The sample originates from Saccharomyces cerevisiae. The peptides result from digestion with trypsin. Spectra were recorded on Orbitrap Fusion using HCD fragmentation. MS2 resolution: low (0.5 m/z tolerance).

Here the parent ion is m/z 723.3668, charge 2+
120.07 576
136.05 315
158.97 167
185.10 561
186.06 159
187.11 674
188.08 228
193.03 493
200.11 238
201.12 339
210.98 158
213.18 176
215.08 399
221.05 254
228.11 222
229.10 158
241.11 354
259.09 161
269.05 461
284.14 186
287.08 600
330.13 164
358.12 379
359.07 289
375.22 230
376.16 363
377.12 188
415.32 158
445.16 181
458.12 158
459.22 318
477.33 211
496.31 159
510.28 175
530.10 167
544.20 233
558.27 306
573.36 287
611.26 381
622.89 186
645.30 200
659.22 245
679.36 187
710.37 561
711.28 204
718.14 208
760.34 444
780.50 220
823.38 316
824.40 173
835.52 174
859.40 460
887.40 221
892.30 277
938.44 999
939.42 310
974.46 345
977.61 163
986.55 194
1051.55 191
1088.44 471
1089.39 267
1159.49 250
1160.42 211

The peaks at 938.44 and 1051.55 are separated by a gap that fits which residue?
That is a gap of 113.11, so it matches leucine or isoleucine (L/I) (residue mass 113.08).

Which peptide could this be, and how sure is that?
  GYSSIDIVTTSFR (prob. 99%)

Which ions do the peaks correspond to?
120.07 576 F immonium
136.05 315 Y immonium
158.97 167 ?
185.10 561 ?
186.06 159 ?
187.11 674 ?
188.08 228 ?
193.03 493 a(2)
200.11 238 ?
201.12 339 ?
210.98 158 ?
213.18 176 ?
215.08 399 ?
221.05 254 b(2)
228.11 222 ?
229.10 158 ?
241.11 354 ?
259.09 161 ?
269.05 461 ?
284.14 186 ?
287.08 600 ?
330.13 164 ?
358.12 379 ?
359.07 289 ?
375.22 230 ?
376.16 363 ?
377.12 188 ?
415.32 158 ?
445.16 181 ?
458.12 158 ?
459.22 318 ?
477.33 211 ?
496.31 159 ?
510.28 175 y(4)
530.10 167 ?
544.20 233 ?
558.27 306 ?
573.36 287 ?
611.26 381 y(5)
622.89 186 ?
645.30 200 ?
659.22 245 ?
679.36 187 ?
710.37 561 y(6)
711.28 204 y(6) iso1
718.14 208 ?
760.34 444 ?
780.50 220 ?
823.38 316 y(7)
824.40 173 y(7) iso1
835.52 174 b(8)
859.40 460 ?
887.40 221 ?
892.30 277 ?
938.44 999 y(8)
939.42 310 y(8) iso1
974.46 345 ?
977.61 163 ?
986.55 194 ?
1051.55 191 y(9)
1088.44 471 ?
1089.39 267 ?
1159.49 250 ?
1160.42 211 ?

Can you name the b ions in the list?
b2 and b8.

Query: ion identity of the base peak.
mz=938.44; ion=y(8); description=the last 8 residues (DIVTTSFR), charge 1+